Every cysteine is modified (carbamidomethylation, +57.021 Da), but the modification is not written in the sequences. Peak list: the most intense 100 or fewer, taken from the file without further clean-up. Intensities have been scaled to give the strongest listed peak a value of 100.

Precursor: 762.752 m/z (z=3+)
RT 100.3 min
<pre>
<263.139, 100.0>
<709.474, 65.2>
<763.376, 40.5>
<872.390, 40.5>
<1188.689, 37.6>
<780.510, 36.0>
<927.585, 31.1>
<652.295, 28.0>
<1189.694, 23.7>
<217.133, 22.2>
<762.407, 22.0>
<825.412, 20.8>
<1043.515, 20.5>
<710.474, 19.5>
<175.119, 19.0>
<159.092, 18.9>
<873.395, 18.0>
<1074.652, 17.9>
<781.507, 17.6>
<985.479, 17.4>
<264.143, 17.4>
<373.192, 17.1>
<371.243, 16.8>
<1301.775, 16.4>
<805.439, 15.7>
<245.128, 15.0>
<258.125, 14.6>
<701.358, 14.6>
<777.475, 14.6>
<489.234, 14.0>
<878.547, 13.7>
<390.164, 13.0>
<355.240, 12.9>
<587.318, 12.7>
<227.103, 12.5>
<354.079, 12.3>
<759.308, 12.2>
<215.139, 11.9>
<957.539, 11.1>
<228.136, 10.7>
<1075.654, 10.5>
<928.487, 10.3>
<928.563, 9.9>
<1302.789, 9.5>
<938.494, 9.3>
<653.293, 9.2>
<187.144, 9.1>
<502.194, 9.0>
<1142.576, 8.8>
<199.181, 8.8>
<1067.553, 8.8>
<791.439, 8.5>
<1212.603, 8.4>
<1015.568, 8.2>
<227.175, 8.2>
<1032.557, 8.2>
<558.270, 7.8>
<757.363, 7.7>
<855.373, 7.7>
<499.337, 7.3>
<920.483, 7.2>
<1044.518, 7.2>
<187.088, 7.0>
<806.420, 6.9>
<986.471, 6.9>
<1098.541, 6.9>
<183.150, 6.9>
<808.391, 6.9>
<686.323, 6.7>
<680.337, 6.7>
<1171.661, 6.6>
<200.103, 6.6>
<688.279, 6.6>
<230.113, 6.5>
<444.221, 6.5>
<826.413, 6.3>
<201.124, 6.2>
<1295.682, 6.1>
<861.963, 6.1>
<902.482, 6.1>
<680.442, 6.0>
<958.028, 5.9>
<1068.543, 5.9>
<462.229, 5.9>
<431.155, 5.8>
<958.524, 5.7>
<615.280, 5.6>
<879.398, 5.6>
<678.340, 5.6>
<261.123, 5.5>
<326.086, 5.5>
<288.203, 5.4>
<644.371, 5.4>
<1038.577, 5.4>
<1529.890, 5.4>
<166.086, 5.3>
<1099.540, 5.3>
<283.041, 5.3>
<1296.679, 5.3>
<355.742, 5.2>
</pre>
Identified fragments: y1+ at 175.119 | y3+ at 371.243 | y4+ at 499.337 | y6+ at 709.474 | y6++ at 355.240 | y7+ at 780.510 | y8+ at 927.585 | y9+ at 1074.652 | y10+ at 1188.689 | y11+ at 1301.775 | y13+ at 1529.890 | y17++ at 957.539 | b2+ at 245.128 | b3+ at 373.192 | b4+ at 444.221 | b5+ at 558.270 | b7+ at 757.363 | b8+ at 872.390 | b9+ at 985.479 | b10+ at 1098.541 | b11+ at 1212.603 | y10-NH3+ at 1171.661 | b8-NH3+ at 855.373 | a2+ at 217.133 | y6++ M+1 at 355.742 | y6+ M+1 at 710.474 | y7+ M+1 at 781.507 | b8+ M+1 at 873.395 | y9+ M+1 at 1075.654 | b10+ M+1 at 1099.540 | y10+ M+1 at 1189.694 | y11+ M+1 at 1302.789
Proposed sequence: PFQANAQDIINFFAPLKPVR - almost certain
PTMs: none
Elemental formula: C108H164N28O27
Backbone bonds with an ion: 15 of 19
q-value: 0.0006
Protein's organism: Homo sapiens
Precursor neutral mass: 2285.234 Da
Cleavage: one end was not made by the enzyme
Order taken from the database: P1-F2, A6-Q7, P15-L16, P18-V19

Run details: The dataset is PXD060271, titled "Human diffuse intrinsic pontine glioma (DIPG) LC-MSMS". Sampled organism(s): Homo sapiens. The protease used was trypsin. Fragmentation by HCD; spectra measured on Q Exactive HF.